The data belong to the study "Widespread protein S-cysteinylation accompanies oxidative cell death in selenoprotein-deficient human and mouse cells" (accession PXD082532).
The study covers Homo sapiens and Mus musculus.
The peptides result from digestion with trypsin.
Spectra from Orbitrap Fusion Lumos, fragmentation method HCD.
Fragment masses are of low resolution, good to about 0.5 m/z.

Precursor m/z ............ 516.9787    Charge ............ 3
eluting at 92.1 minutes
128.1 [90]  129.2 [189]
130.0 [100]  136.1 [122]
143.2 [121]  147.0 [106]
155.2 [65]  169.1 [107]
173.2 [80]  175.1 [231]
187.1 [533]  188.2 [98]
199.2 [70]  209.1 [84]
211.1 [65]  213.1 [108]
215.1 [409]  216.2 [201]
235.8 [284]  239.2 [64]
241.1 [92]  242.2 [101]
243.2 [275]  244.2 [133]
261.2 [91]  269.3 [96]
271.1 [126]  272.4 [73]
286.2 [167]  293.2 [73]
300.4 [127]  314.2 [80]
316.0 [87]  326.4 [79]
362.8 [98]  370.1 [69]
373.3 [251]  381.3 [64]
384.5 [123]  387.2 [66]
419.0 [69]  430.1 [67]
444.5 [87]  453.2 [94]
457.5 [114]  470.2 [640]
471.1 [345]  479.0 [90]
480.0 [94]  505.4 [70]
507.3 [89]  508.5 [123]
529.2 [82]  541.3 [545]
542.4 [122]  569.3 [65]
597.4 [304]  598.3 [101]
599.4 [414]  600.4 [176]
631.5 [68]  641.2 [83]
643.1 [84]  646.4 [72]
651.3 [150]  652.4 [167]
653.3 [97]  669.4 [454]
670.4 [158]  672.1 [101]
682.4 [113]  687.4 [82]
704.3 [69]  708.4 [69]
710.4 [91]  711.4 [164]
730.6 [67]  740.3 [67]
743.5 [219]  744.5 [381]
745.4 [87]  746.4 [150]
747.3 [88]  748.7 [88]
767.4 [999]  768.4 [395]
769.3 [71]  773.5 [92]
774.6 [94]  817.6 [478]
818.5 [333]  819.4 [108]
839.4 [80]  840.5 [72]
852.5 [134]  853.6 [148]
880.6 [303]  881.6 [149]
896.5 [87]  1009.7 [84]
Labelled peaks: 175.1 = y1 +R, 373.3 = y3 +PT, 187.1 = y3^2, 470.2 = y4 +P, 235.8 = y4^2, 541.3 = y5 +A, 271.1 = y5^2, 669.4 = y6 +Q, 839.4 = y8 +GL, 199.2 = b1 +(ac)-R, 597.4 = b5, 710.4 = b6 +L, 767.4 = b7 +G, 384.5 = b7^2, 880.6 = b8 +L, 453.2 = y4-NH3, 542.4 = y5 13C, 598.3 = b5 13C, 670.4 = y6 13C, 768.4 = b7 13C, 881.6 = b8 13C
Putative peptide: (ac)-RLATLLGLQAPPTR, likely
Precursor neutral mass: 1547.914 Da